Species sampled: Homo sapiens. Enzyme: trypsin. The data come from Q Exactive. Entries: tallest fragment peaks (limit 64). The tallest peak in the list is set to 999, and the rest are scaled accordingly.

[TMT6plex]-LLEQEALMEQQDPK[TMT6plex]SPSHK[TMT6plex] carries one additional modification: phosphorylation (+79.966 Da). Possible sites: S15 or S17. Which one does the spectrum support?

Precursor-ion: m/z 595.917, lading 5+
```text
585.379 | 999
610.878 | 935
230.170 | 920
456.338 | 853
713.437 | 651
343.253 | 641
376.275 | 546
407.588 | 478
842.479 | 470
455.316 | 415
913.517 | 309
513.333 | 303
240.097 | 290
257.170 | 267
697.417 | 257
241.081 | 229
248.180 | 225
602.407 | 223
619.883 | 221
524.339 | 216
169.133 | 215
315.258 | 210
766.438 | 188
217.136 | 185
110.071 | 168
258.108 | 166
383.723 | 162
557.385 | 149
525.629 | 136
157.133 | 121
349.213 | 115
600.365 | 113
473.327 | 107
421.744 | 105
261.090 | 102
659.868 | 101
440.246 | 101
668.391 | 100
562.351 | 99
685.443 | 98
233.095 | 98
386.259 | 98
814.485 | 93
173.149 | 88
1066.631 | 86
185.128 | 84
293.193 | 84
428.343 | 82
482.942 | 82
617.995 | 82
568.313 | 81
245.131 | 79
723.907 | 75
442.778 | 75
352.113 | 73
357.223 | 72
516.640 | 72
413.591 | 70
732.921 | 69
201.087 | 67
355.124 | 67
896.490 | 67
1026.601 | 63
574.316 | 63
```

Putting the modification on S15 matches y4(2+) at 349.213, y3 at 600.365 and y4 at 697.417; putting it on S17 does not. The modification is on S15: [TMT6plex]-LLEQEALMEQQDPK[TMT6plex]S[Phospho]PSHK[TMT6plex].

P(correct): 0.99
Peaks accounted for: 376.28 (y1), 513.33 (y2), 257.17 (y2(2+)), 600.37 (y3), 697.42 (y4), 349.21 (y4(2+)), 659.87 (y7(2+)), 440.25 (y7(3+)), 343.25 (b1), 456.34 (b2), 585.38 (b3), 713.44 (b4), 842.48 (b5), 913.52 (b6), 1026.60 (b7), 766.44 (y5-H3PO4), 383.72 (y5-H3PO4(2+)), 562.35 (y6-H3PO4(2+)), 610.88 (y7-H3PO4(2+)), 668.39 (y8-H3PO4(2+)), 896.49 (b6-NH3), 315.26 (a1), 428.34 (a2), 557.39 (a3), 685.44 (a4), 814.49 (a5), 157.13 (int AL-CO), 185.13 (int AL), 201.09 (int EA), 217.14 (int LM-CO), 233.10 (int ME-CO), 240.10 (int EQ-H2O), 245.13 (int LM), 258.11 (int EQ), 261.09 (int ME), 455.32 (int PK[TMT6plex]), 110.07 (imm H), 230.17 (cleaved tag)